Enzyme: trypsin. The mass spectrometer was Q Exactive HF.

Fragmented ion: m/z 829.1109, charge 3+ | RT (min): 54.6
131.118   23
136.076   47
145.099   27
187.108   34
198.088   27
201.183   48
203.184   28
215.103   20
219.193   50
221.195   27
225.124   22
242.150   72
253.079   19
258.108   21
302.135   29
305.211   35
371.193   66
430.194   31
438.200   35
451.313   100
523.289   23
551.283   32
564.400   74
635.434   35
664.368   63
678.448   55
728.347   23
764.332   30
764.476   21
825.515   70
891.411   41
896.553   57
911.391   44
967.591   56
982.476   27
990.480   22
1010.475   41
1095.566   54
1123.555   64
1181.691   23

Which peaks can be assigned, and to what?
564.400 is y2 +K[iTRAQ8plex]I, 678.448 is y3 +N, 825.515 is y4 +F, 896.553 is y5 +A, 967.591 is y6 +A, 1181.691 is y8 +DV, 242.150 is b2 +IQ, 371.193 is b3 +E, 728.347 is b6 +IED, 891.411 is b7 +Y, 990.480 is b8 +V, 225.124 is b2-NH3, 302.135 is internal-SVD, 430.194 is internal-QSVD, 136.076 is imm Y, 305.211 is whole tag

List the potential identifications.
IQEIEDYVQSVDVAAFNK[iTRAQ8plex]I
Certainty: secure
Competing matches: none close

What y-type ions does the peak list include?
y2, y3, y4, y5, y6 and y8.